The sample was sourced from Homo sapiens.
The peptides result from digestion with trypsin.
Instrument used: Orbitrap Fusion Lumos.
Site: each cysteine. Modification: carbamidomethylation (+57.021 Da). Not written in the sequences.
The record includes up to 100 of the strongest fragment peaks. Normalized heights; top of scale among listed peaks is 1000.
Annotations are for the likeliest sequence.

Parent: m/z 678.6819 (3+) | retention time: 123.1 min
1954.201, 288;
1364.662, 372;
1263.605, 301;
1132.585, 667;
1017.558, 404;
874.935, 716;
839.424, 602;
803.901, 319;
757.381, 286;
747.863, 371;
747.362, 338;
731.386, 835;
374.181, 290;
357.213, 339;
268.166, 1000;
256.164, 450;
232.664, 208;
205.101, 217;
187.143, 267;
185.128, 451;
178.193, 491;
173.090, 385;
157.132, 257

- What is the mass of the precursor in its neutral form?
  Neutral mass = 3 × (m/z − 1.00728) = 2033.024 Da.

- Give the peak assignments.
  157.132 (internal LA-CO), 173.090 (b2), 185.128 (internal LA), 256.164 (internal LAA), 268.166 (b3-H2O), 357.213 (b4), 374.181 (y3), 731.386 (y6), 747.362 (y13(2+)), 747.863 (y13(2+)+i), 803.901 (y14(2+)), 839.424 (y15(2+)), 874.935 (y16(2+)), 1017.558 (y9), 1132.585 (y10), 1263.605 (y11), 1364.662 (y12)

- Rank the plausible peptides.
  ATLAALETMDTGKPFLHAF [0.99]